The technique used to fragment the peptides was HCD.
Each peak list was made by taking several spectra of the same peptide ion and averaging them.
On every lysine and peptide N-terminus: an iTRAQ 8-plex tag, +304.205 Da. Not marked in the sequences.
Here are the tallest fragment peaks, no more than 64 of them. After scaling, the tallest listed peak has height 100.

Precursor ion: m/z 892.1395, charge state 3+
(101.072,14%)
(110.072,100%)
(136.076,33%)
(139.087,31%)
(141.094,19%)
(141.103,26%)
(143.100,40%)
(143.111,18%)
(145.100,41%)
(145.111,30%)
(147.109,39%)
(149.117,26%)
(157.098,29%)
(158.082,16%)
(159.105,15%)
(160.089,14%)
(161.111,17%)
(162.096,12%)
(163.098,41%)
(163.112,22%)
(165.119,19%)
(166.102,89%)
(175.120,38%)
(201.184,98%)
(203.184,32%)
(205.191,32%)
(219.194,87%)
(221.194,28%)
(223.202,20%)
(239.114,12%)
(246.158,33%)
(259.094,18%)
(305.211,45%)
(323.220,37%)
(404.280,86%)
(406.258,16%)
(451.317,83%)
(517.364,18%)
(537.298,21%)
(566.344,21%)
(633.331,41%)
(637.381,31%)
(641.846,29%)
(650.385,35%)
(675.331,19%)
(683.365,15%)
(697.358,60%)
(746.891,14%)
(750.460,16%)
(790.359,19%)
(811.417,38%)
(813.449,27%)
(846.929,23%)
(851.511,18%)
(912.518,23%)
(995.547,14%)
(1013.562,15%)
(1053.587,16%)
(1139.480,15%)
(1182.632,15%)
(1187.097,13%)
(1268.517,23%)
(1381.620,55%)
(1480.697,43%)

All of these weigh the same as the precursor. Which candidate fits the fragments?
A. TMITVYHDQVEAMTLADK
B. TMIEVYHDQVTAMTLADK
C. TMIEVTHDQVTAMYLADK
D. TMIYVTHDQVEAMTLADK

Option D. How many b and y ions does each candidate match? 16 for A, 11 for B, 7 for C and 18 for D.

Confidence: high, 99%
Fragment assignments:
* 101.07 = Imm-Q
* 110.07 = Imm-H
* 136.08 = Imm-Y
* 305.21 = cleaved tag
* 406.26 = b1
* 451.32 = y1
* 537.30 = b2
* 566.34 = y2
* 633.33 = b8(2+)
* 637.38 = y3
* 650.39 = b3
* 697.36 = b9(2+)
* 746.89 = b10(2+)
* 750.46 = y4
* 811.42 = b11(2+)
* 813.45 = b4
* 846.93 = b12(2+)
* 851.51 = y5
* 912.52 = b5
* 995.55 = b6-H2O
* 1013.56 = b6
* 1053.59 = y7
* 1182.63 = y8